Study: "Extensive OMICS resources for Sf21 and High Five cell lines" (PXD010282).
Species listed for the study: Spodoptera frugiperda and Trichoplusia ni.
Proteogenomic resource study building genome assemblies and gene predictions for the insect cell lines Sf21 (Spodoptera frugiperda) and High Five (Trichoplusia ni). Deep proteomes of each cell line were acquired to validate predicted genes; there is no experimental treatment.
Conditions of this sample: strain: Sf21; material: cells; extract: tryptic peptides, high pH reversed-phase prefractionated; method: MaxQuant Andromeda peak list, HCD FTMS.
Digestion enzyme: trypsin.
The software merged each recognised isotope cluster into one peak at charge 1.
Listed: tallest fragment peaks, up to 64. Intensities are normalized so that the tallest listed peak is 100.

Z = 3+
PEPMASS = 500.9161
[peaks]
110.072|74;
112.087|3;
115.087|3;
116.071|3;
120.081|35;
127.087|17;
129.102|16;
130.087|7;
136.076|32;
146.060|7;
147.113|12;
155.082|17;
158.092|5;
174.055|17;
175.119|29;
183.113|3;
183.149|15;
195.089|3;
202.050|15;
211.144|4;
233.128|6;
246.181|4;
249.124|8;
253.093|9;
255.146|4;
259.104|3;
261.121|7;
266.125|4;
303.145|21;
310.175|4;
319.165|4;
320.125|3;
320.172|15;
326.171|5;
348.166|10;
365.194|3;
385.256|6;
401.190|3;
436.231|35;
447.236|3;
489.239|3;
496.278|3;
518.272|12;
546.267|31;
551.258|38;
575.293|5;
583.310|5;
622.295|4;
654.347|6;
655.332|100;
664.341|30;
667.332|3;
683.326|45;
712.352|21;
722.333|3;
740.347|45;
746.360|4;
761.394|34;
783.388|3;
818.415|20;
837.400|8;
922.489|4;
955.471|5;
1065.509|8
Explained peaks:
110.072	imm(H)
112.087	imm(R-17)
127.087	GP-28 internal
136.076	imm(Y)
155.082	GP internal
158.092	y1-17
175.119	y1
183.149	PL-28 internal
195.089	HG internal
211.144	PL internal
303.145	b2-17
320.172	b2
326.171	PLD internal
348.166	y2-17
365.194	y2
436.231	y3
518.272	a4
546.267	b4
551.258	y4
655.332	a5
664.341	y5
683.326	b5
712.352	a6
722.333	b6-18
740.347	b6
761.394	y6
818.415	y7
837.400	b7
955.471	y8
1065.509	b9
Peptide: YRPEHGPLDAW[Trp->Kynurenin]R [good]
Mods: oxidation to kynurenine on W11; Molecular formula: C67H97N21O19; Precursor error: -0.3 ppm; Explained intensity: 76%; Measured neutral mass: 1499.726 Da; Residues the ladder does not order: Y1-R2, P3-E4